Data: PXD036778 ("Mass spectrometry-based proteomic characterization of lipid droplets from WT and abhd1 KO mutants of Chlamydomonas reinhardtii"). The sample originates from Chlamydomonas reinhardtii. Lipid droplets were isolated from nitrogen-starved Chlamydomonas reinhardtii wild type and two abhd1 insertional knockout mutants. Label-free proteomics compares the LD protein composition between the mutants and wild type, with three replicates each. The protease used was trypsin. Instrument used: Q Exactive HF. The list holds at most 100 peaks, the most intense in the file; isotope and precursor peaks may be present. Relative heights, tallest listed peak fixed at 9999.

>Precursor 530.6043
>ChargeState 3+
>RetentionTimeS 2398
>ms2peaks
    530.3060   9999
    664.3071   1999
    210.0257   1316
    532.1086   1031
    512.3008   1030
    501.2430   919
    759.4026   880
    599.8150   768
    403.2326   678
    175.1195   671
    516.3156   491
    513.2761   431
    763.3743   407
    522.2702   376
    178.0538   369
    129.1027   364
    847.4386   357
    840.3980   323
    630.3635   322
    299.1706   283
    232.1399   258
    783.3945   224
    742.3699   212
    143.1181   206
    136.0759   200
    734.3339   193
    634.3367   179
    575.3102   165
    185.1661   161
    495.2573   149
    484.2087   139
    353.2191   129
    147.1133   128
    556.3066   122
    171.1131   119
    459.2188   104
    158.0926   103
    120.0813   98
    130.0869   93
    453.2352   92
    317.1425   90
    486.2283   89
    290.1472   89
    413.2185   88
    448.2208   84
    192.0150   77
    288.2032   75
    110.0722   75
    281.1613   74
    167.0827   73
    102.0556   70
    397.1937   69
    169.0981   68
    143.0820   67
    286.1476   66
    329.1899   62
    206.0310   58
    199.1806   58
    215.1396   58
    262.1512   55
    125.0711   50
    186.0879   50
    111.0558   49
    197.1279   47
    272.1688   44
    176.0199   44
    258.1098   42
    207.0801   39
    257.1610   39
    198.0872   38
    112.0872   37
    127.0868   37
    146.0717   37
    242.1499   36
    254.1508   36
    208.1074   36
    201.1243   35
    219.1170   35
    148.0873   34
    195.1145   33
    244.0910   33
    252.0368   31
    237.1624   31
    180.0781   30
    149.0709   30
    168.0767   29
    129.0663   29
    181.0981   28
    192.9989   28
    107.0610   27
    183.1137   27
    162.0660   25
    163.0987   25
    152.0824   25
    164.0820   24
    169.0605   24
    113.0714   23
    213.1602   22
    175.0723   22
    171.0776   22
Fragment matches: 175.1195 is y1, 290.1472 is y2, 403.2326 is y3, 516.3156 is y4, 630.3635 is y5, 759.4026 is y6, 171.1131 is b2, 556.3066 is b5, 158.0926 is y1-NH3, 742.3699 is y6-NH3, 143.1181 is a2, 102.0556 is immonium E, 112.0872 is immonium R-NH3
Likeliest peptide: GLKQEQM(+15.99)ENILDR (0.99)
Modifications: oxidation on M7; Elemental formula: C65H112N20O24S; Theoretical neutral mass: 1588.7879 Da; Mass error: +2.0 ppm; Matched intensity: 14%; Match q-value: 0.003; Taxon: Chlamydomonas reinhardtii; Measured neutral mass: 1588.791 Da; Order not fixed by the main ion series: G1-L2, K3-E5, Q6-M7